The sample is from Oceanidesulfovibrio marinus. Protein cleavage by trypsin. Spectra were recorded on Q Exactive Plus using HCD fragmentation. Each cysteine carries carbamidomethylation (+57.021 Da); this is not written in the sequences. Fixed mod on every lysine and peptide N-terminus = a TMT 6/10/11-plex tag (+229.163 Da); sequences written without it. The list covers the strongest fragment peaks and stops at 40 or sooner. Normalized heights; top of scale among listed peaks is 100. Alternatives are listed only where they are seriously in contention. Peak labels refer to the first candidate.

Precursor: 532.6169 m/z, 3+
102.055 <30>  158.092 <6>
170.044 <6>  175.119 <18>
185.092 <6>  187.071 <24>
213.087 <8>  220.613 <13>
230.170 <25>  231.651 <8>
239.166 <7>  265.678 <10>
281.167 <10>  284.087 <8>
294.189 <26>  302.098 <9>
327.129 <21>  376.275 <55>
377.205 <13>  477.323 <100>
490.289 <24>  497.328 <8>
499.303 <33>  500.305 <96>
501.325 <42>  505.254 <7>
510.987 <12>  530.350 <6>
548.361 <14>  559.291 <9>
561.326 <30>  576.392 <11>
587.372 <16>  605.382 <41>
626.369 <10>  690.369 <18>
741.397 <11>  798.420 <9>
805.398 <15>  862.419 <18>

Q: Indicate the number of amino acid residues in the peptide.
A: A total of 11 residues.

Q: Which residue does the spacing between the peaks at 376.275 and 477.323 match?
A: Spacing 101.048 -> threonine (T), residue mass 101.048.

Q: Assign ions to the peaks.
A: E immonium 102.06, internal-GE 187.07, intact tag 230.17, y2^2 239.17, y3-18^2 265.68, internal-EDG-18 284.09, y4-18^2 294.19, internal-EDG 302.10, y1 376.28, b1 377.21, y2 477.32, b2 490.29, b3-64 497.33, y3-18 530.35, y3 548.36, b3 561.33, y4-18 587.37, y4 605.38, b4-64 626.37, b4 690.37, b5-64 741.40, precursor^2 798.42, b5 805.40, b6 862.42

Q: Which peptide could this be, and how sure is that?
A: M(ox)IAEDGEGATK [0.99]

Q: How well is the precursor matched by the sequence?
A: The calculated m/z is 532.6165, so the error is +0.7 ppm.

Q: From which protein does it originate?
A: Arginine biosynthesis bifunctional protein ArgJ (argJ, A0ABX6NF04), residues 264 to 274.

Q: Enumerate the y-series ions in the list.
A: y1, y2, y3 and y4.

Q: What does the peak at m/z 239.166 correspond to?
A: The peak at m/z 239.166 comes from y2^2, that is, the last 2 residues (TK), charge 2+.